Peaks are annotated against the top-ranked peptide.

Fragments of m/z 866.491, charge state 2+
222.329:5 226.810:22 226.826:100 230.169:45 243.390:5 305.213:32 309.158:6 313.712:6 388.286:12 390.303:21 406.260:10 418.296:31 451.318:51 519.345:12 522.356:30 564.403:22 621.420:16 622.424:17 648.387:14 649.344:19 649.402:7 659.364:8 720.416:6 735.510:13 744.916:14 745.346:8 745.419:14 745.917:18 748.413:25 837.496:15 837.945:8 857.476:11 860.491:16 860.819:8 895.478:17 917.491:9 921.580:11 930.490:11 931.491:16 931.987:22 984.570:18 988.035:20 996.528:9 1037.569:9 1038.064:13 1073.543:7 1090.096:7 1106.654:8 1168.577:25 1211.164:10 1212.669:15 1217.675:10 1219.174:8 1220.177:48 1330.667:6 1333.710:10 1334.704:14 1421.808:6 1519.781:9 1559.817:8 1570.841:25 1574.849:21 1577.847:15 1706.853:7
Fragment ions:
- 451.318: y1
- 564.403: y2
- 837.496: y5
- 984.570: y6
- 1212.669: y8
- 406.260: b1
- 649.344: b3
- 748.413: b4
- 895.478: b5
- 996.528: b6
- 1168.577: b8
- 720.416: a4
- 857.476: precursor-H2O 2+
- 305.213: whole tag
Ranking:
1. (tmtpro)-TNEVFTGDIK(tmtpro) (99%)
Formula: C65[13C]14H128N14[15N]4O24
Calculated mass: 1730.9700 Da
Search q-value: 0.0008
Organism: Bdellovibrio bacteriovorus
Neutral mass: 1730.967 Da
Order not shown by the fragments: G7-D8

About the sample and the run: The sample is from Bdellovibrio bacteriovorus HD100. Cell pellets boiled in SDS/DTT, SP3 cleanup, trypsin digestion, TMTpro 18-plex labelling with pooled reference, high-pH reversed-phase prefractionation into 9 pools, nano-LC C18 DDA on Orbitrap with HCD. Recorded for this sample: strain: HD100 and K-12 MG1655; material: cell pellet; genotype: wild type; medium: Ca/HEPES buffer. Peptides were produced with trypsin as the protease. For these measurements the instrument was Orbitrap Fusion Lumos.